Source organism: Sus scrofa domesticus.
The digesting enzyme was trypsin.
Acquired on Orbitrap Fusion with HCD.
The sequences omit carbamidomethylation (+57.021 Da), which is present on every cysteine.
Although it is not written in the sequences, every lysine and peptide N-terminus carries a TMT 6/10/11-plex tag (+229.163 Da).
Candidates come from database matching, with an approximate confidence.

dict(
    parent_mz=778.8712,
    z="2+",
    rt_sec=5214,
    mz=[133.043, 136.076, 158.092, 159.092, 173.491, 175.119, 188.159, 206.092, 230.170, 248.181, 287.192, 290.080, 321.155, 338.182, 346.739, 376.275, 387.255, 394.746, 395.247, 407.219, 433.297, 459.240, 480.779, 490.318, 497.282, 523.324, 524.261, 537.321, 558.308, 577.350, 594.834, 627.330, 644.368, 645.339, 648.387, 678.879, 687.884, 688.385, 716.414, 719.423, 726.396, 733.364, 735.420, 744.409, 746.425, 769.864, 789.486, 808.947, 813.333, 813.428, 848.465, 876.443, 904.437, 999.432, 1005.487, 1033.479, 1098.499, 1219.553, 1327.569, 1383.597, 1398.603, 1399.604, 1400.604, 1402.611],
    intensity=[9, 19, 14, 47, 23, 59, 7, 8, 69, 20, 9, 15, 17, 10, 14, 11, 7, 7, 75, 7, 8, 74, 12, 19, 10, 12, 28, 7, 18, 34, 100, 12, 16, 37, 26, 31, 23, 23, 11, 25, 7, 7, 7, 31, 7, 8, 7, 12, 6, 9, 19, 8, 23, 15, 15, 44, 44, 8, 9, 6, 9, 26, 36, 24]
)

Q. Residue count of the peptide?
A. The peptide is 11 residues long.

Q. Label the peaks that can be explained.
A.
- y1, 175.119
- y2, 338.182
- y3, 524.261
- y5, 813.333
- y7, 999.432
- y8, 1098.499
- b1, 287.192
- b3, 459.240
- b4, 558.308
- b5, 645.339
- b6, 744.409
- b7, 904.437
- b8, 1033.479
- b9, 1219.553
- y1-NH3, 158.092
- y2-NH3, 321.155
- b5-H2O, 627.330
- b6-H2O, 726.396
- a6, 716.414
- a7, 876.443
- a8, 1005.487
- prec-H2O++, 769.864
- imm. C(cam), 133.043
- imm. Y, 136.076
- imm. W, 159.092
- whole tag, 230.170

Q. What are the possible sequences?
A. GGDVSVCEWYR (99%)

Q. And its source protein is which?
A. Cytochrome c oxidase subunit 6B1 (Q7M358), residues 35 to 45.